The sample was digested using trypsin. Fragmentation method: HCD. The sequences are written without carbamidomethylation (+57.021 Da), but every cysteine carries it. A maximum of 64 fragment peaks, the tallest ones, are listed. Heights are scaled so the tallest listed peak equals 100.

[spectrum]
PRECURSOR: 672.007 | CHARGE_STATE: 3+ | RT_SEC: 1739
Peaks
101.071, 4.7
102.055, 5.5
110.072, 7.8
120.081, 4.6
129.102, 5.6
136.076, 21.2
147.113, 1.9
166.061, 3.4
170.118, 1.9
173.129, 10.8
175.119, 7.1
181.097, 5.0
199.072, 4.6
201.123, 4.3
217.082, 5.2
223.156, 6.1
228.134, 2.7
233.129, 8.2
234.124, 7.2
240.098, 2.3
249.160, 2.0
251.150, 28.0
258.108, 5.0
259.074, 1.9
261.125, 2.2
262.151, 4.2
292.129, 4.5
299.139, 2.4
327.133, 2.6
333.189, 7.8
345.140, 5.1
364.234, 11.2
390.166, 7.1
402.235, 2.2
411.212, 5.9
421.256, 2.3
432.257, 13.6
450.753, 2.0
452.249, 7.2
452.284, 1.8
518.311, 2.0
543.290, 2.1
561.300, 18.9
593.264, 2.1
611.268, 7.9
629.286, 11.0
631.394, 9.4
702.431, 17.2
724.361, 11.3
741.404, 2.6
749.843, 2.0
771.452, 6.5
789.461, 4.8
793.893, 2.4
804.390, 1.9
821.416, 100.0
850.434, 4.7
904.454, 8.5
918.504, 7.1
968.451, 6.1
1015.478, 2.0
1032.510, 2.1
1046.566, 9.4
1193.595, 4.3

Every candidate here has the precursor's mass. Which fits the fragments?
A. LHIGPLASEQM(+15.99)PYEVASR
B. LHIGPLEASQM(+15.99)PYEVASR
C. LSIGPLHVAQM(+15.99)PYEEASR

Choice A, LHIGPLASEQM(+15.99)PYEVASR.

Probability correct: 99%
Labelled peaks: 175.119 y1 +R; 262.151 y2 +S; 333.189 y3 +A; 432.257 y4 +V; 561.300 y5 +E; 724.361 y6 +Y; 821.416 y7 +P; 411.212 y7²⁺; 968.451 y8 +M(+15.99); 251.150 b2 +LH; 364.234 b3 +I; 421.256 b4 +G; 518.311 b5 +P; 631.394 b6 +L; 702.431 b7 +A; 789.461 b8 +S; 918.504 b9 +E; 1046.566 b10 +Q; 1193.595 b11 +M(+15.99); 543.290 y5-H2O; 804.390 y7-NH3; 904.454 y8-CH4SO; 1032.510 y9-CH4SO; 771.452 b8-H2O; 450.753 b9-H2O²⁺; 223.156 a2; 199.072 int(SE-H2O); 217.082 int(SE); 233.129 int(PY-CO); 240.098 int(EQ-H2O); 258.108 int(EQ); 261.125 int(PY); 327.133 int(SEQ-H2O); 345.140 int(SEQ); 390.166 int(PYE); 101.071 Q immonium; 102.055 E immonium; 110.072 H immonium; 136.076 Y immonium